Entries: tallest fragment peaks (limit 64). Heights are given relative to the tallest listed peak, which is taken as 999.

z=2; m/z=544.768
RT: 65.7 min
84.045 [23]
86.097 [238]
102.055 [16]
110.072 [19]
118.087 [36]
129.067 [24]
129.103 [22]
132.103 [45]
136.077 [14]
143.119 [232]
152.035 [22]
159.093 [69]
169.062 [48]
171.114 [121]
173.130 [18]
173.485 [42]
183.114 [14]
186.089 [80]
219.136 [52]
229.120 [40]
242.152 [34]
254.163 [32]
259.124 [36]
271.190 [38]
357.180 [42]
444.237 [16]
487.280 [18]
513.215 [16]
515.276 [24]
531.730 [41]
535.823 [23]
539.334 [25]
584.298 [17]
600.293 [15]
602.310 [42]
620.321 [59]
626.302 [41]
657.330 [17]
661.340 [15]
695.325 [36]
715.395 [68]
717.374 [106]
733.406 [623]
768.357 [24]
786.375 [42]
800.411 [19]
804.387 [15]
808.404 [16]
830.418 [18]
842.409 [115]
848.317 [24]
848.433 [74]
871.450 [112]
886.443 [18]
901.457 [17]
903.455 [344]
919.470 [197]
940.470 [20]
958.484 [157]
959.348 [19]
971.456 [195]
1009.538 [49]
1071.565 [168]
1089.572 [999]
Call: GQWGRAWEV (99%)
Molecular formula: C50H69N15O13 | Calculated monoisotopic mass: 1087.5199 Da | Explained intensity: 21% | Bond coverage: 4 of 8 | Species: Homo sapiens | Observed mass: 1087.521 Da | Order not shown by the fragments: G1-Q2, G4-W7
Ions assigned:
84.045 [23] immonium E-H2O
86.097 [238] unassigned
102.055 [16] immonium E
110.072 [19] unassigned
118.087 [36] y1
129.067 [24] unassigned
129.103 [22] unassigned
132.103 [45] unassigned
136.077 [14] unassigned
143.119 [232] unassigned
152.035 [22] unassigned
159.093 [69] immonium W
169.062 [48] b2-NH3
171.114 [121] unassigned
173.130 [18] unassigned
173.485 [42] unassigned
183.114 [14] unassigned
186.089 [80] b2
219.136 [52] unassigned
229.120 [40] y2-H2O
242.152 [34] unassigned
254.163 [32] unassigned
259.124 [36] unassigned
271.190 [38] unassigned
357.180 [42] unassigned
444.237 [16] unassigned
487.280 [18] unassigned
513.215 [16] unassigned
515.276 [24] unassigned
531.730 [41] unassigned
535.823 [23] unassigned
539.334 [25] unassigned
584.298 [17] unassigned
600.293 [15] unassigned
602.310 [42] unassigned
620.321 [59] unassigned
626.302 [41] unassigned
657.330 [17] unassigned
661.340 [15] unassigned
695.325 [36] unassigned
715.395 [68] unassigned
717.374 [106] y6
733.406 [623] unassigned
768.357 [24] unassigned
786.375 [42] unassigned
800.411 [19] unassigned
804.387 [15] unassigned
808.404 [16] unassigned
830.418 [18] unassigned
842.409 [115] b7
848.317 [24] unassigned
848.433 [74] unassigned
871.450 [112] unassigned
886.443 [18] unassigned
901.457 [17] unassigned
903.455 [344] y7
919.470 [197] unassigned
940.470 [20] unassigned
958.484 [157] unassigned
959.348 [19] unassigned
971.456 [195] b8
1009.538 [49] unassigned
1071.565 [168] unassigned
1089.572 [999] unassigned

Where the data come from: Source organism: Homo sapiens. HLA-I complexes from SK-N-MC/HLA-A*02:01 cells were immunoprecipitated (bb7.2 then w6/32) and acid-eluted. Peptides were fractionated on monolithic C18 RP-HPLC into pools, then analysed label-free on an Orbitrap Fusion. The sample: run type: fraction series; strain: SK-N-MC expressing HLA-A*02:01; material: cells; health: Ewing sarcoma; treatment: untreated; extract: HLA class I peptides (bb7.2 immunoprecipitation); fraction: 4. Proteolytic digestion was not part of the sample preparation. The instrument was Orbitrap Fusion.